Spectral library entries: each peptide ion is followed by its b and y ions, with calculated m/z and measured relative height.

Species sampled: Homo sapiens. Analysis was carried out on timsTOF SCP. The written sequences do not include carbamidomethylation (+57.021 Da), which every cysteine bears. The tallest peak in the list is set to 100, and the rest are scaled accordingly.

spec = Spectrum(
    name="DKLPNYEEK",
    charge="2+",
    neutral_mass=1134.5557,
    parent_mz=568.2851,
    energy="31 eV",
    peaks=[(244.129, 39, "b2"), (276.155, 35, "y2"), (357.213, 91, "b3"), (405.198, 32, "y3"), (568.261, 39, "y4"), (568.309, 35, "b5"), (682.304, 67, "y5"), (779.357, 100, "y6"), (860.415, 23, "b7"), (892.441, 46, "y7")]
)

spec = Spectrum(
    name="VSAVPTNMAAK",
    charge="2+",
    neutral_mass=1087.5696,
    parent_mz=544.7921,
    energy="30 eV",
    peaks=[(258.145, 78, "b3"), (289.187, 31, "y3"), (357.213, 35, "b4"), (420.228, 21, "y4"), (454.266, 28, "b5"), (534.270, 24, "y5"), (635.318, 25, "y6"), (732.371, 100, "y7"), (800.397, 27, "b8"), (831.439, 44, "y8"), (902.476, 29, "y9"), (989.508, 26, "y10")]
)

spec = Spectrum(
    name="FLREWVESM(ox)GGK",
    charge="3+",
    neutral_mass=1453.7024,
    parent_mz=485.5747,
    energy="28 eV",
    peaks=[(261.156, 24, "y3"), (366.695, 52, "b5(2+)"), (408.191, 37, "y4"), (416.229, 30, "b6(2+)"), (417.261, 22, "b3"), (480.751, 3, "b7(2+)"), (495.223, 37, "y5"), (546.303, 21, "b4"), (597.782, 54, "y10(2+)"), (597.784, 31, "b9(2+)"), (624.266, 100, "y6"), (654.324, 19, "y11(2+)"), (723.334, 30, "y7"), (732.383, 48, "b5"), (831.451, 21, "b6")]
)

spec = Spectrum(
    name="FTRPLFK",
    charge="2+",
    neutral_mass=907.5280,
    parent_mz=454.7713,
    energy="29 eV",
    peaks=[(294.181, 17, "y2"), (405.224, 44, "b3"), (502.277, 56, "b4"), (504.318, 42, "y4"), (615.361, 48, "b5"), (660.419, 100, "y5"), (761.467, 56, "y6"), (762.430, 90, "b6")]
)

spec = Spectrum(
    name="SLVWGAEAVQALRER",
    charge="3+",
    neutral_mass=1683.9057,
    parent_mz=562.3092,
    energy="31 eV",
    peaks=[(436.259, 26, "y7(2+)"), (460.263, 65, "y3"), (471.778, 76, "y8(2+)"), (486.271, 76, "b4"), (536.299, 33, "y9(2+)"), (543.293, 47, "b5"), (571.817, 63, "y10(2+)"), (573.347, 25, "y4"), (600.328, 61, "y11(2+)"), (693.368, 100, "y12(2+)"), (742.902, 68, "y13(2+)"), (772.442, 53, "y6"), (814.409, 60, "b8")]
)

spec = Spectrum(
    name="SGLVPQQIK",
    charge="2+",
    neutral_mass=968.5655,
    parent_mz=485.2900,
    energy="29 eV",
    peaks=[(258.145, 36, "b3"), (357.213, 8, "b4"), (388.255, 39, "y3"), (516.314, 20, "y4"), (582.325, 54, "b6"), (613.367, 100, "y5"), (712.435, 50, "y6")]
)

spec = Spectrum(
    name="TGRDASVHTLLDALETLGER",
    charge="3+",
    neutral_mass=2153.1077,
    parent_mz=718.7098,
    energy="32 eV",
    peaks=[(361.183, 53, "y3"), (463.228, 100, "b9(2+)"), (575.315, 79, "y5"), (687.342, 76, "b7"), (824.401, 63, "b8"), (1003.505, 46, "y9")]
)

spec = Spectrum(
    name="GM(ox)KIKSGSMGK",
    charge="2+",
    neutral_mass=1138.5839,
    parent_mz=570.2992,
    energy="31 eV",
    peaks=[(335.175, 100, "y3"), (422.207, 61, "y4"), (566.260, 51, "y6"), (574.338, 12, "b5"), (661.370, 35, "b6"), (718.392, 22, "b7"), (805.424, 36, "b8"), (807.439, 16, "y8"), (993.486, 21, "b10")]
)

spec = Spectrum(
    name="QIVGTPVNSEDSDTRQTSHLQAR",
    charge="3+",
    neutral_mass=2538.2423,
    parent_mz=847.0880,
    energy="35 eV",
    peaks=[(242.150, 53, "b2"), (341.218, 100, "b3"), (499.287, 58, "b5"), (599.326, 50, "y10(2+)"), (822.390, 54, "y14(2+)"), (1020.988, 66, "y18(2+)"), (1025.526, 53, "b10"), (1100.023, 45, "y20(2+)"), (1147.554, 44, "b21(2+)"), (1149.557, 56, "y21(2+)")]
)

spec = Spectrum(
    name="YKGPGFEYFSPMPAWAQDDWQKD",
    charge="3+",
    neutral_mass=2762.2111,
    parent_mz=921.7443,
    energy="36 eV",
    peaks=[(446.240, 12, "b4"), (503.217, 64, "y8(2+)"), (545.256, 72, "b9(2+)"), (637.298, 48, "b11(2+)"), (650.330, 50, "b6"), (680.302, 73, "y11(2+)"), (691.305, 29, "y5"), (702.818, 50, "b12(2+)"), (786.863, 75, "b14(2+)"), (794.348, 24, "y13(2+)"), (806.332, 42, "y6"), (837.865, 100, "y14(2+)"), (879.903, 59, "b15(2+)"), (934.390, 29, "y7"), (1005.427, 91, "y8"), (1089.504, 41, "b9"), (1176.536, 13, "b10"), (1404.629, 47, "b12")]
)

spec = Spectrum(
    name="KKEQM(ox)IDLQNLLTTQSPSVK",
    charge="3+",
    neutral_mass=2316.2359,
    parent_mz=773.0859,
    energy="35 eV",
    peaks=[(430.266, 31, "y4"), (445.226, 75, "b7(2+)"), (480.772, 75, "y9(2+)"), (501.768, 83, "b8(2+)"), (517.298, 29, "y5"), (565.797, 84, "b9(2+)"), (622.819, 35, "b10(2+)"), (661.334, 65, "b5"), (679.361, 100, "b11(2+)"), (735.903, 60, "b12(2+)"), (746.404, 68, "y7"), (774.418, 35, "b6"), (847.452, 51, "y8"), (900.980, 69, "b15(2+)"), (960.536, 53, "y9"), (1002.529, 47, "b8"), (1073.620, 6, "y10"), (1130.587, 40, "b9"), (1187.663, 52, "y11")]
)